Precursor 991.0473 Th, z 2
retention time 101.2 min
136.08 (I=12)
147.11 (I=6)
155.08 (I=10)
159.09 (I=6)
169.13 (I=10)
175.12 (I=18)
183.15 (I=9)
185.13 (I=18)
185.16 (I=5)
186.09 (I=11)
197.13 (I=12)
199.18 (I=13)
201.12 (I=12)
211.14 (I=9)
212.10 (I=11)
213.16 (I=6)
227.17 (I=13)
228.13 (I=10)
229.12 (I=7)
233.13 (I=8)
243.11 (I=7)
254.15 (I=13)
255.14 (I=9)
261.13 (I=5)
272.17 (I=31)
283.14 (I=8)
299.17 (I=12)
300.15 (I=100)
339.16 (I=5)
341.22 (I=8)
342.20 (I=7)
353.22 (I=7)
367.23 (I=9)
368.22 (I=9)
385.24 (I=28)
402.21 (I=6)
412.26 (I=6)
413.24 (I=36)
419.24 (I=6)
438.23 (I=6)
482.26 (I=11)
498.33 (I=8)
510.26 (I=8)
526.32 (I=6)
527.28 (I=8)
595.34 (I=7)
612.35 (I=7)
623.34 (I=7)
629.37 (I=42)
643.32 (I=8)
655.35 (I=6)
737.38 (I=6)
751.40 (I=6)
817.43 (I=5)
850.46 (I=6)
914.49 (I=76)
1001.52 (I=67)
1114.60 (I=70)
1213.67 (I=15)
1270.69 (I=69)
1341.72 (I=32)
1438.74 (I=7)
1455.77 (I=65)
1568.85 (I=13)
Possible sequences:
1. LADLINAGVLSPGMPLFPR | firm
Mods: none
Chemical formula: C91H149N23O24S
Calculated mass: 1980.0867 Da
Precursor error: -3.3 ppm
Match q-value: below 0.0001
Species: Nitrospira moscoviensis
Neutral mass: 1980.080 Da
Residues the ladder does not order: L1-A2, G13-M14, P15-L16
Peak identities: 300.15 b3; 914.49 y8; 1114.60 y10; 1270.69 y12; 1001.52 y9; 1455.77 y14; 629.37 y5; 413.24 b4; 1341.72 y13; 272.17 y2; 385.24 a4; 175.12 y1; 185.13 b2; 1213.67 y11; 1568.85 y15; 199.18 int(LI-CO); 227.17 int(LI); 201.12 int(LS); 299.17 int(INA); 186.09 int(NA); 155.08 int(PG); 228.13 int(IN); 211.14 int(PL); 183.15 int(PL-CO); 255.14 y2-NH3; 341.22 int(LIN); 498.33 a5; 643.32 int(PGMPLF); 1438.74 y14-NH3; 623.34 b6-NH3; 229.12 int(DL); 243.11 int(NAG); 612.35 y5-NH3; 850.46 b9-NH3; 412.26 int(LINA); 751.40 b8-NH3; 402.21 y3-NH3; 213.16 int(VL); 526.32 b5; 419.24 y3; 185.16 int(VL-CO); 817.43 y7

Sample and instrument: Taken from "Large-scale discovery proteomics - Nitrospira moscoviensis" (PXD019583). The material is from Nitrospira moscoviensis. The protein sample was treated with trypsin for digestion. MS instrument: Q Exactive.